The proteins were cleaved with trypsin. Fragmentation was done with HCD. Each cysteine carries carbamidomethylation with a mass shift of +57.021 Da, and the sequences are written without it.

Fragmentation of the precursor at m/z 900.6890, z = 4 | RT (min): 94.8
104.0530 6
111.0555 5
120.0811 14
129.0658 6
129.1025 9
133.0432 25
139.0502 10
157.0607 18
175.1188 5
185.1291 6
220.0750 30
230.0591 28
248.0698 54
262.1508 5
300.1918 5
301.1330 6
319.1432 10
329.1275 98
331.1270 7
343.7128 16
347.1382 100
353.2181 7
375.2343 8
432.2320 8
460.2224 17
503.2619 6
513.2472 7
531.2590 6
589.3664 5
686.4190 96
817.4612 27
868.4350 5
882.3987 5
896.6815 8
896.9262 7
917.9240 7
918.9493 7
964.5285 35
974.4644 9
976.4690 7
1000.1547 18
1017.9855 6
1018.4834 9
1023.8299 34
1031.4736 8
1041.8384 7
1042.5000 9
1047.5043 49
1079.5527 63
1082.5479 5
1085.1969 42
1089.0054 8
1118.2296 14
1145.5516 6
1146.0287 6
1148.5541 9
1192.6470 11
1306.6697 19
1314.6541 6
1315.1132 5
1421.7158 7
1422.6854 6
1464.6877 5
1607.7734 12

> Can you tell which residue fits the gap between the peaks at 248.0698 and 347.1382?
The residue matching the gap of 99.0684 is valine (V), residue mass 99.0684.

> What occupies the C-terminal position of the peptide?
That is arginine (R).

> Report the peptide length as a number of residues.
32 residues.

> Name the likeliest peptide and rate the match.
CSVLAAANSVFGRWDETKGEDNIDFMPTILSR
Estimated confidence: very strong, 99%
Not ruled out: none found

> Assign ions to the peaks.
- M immonium, 104.0530
- F immonium, 120.0811
- a1, 133.0432
- y1, 175.1188
- int(LA), 185.1291
- a2, 220.0750
- b2-H2O, 230.0591
- b2, 248.0698
- y2, 262.1508
- int(SVL), 300.1918
- a3, 319.1432
- b3-H2O, 329.1275
- y6 2+, 343.7128
- b3, 347.1382
- y3, 375.2343
- b4, 460.2224
- a5, 503.2619
- b5-H2O, 513.2472
- b5, 531.2590
- y5, 589.3664
- y6, 686.4190
- y7, 817.4612
- y15 2+, 868.4350
- y8, 964.5285
- y25 3+, 976.4690
- y26 3+, 1000.1547
- y27 3+, 1023.8299
- y28 3+, 1047.5043
- y9, 1079.5527
- y29 3+, 1085.1969
- y30 3+, 1118.2296
- y10, 1192.6470
- y11, 1306.6697
- y12, 1421.7158
- y14, 1607.7734

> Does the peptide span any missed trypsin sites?
The enzyme failed to cut after R13 and K18, giving a count of 2.

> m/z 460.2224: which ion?
The ion observed at m/z 460.2224 is b4. It represents the first 4 residues (CSVL), charge 1+.

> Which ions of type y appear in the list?
y1, y2, y3, y5, y6, y7, y8, y9, y10, y11, y12, y14, y15, y25, y26, y27, y28, y29 and y30.